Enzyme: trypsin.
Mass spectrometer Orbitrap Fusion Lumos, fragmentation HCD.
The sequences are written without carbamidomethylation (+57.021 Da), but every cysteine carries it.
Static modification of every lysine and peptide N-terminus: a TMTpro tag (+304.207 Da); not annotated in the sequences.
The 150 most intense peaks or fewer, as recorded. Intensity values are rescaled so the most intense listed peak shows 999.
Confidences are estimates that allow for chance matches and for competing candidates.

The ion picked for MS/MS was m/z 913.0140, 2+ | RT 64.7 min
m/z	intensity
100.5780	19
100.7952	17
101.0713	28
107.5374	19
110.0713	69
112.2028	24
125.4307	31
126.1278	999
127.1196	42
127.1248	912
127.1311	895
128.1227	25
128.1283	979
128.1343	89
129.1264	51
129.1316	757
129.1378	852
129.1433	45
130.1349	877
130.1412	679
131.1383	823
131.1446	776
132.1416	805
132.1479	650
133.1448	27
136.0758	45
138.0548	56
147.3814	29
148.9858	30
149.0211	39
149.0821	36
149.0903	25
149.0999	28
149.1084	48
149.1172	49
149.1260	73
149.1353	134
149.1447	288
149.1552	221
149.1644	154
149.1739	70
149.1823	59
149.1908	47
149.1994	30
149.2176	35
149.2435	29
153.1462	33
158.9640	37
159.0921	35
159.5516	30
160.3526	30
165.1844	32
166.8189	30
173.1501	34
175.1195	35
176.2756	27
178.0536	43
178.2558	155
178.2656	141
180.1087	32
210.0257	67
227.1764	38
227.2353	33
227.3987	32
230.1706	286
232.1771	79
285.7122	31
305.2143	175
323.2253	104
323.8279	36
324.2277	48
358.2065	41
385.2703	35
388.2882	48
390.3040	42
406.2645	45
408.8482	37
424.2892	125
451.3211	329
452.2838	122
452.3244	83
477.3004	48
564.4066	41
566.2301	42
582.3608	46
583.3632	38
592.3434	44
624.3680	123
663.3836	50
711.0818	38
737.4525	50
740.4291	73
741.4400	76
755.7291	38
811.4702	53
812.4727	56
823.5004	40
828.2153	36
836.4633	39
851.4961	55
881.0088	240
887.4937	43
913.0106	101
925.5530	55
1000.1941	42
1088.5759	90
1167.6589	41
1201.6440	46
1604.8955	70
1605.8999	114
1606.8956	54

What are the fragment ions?
- y1 +K, 451.3211
- y2 +I, 564.4066
- y4 +CY, 887.4937
- y6 +NS, 1088.5759
- b1 +T, 406.2645
- b2 +A, 477.3004
- b3 +F, 624.3680
- b4 +I, 737.4525
- b5 +N, 851.4961
- a5, 823.5004
- parent²⁺, 913.0106
- imm. Y, 136.0758
- cleaved tag, 305.2143
- reporter ion, 126.1278
- reporter ion, 127.1196
- reporter ion, 127.1248
- reporter ion, 127.1311
- reporter ion, 128.1227
- reporter ion, 128.1283
- reporter ion, 128.1343
- reporter ion, 129.1264
- reporter ion, 129.1316
- reporter ion, 129.1378
- reporter ion, 129.1433
- reporter ion, 130.1349
- reporter ion, 130.1412
- reporter ion, 131.1383
- reporter ion, 131.1446
- reporter ion, 132.1416
- reporter ion, 132.1479
- reporter ion, 133.1448
- y1 isotope, 452.3244

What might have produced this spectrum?
TAFINSCYIK
ID confidence: 99%

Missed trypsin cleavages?
No missed cleavages.

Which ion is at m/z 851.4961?
That's b5 at m/z 851.4961, in other words the first 5 residues (TAFIN), charge 1+.

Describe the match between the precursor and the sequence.
Error +1.8 ppm vs. calculated m/z 913.0123.

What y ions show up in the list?
y1, y2, y4 and y6.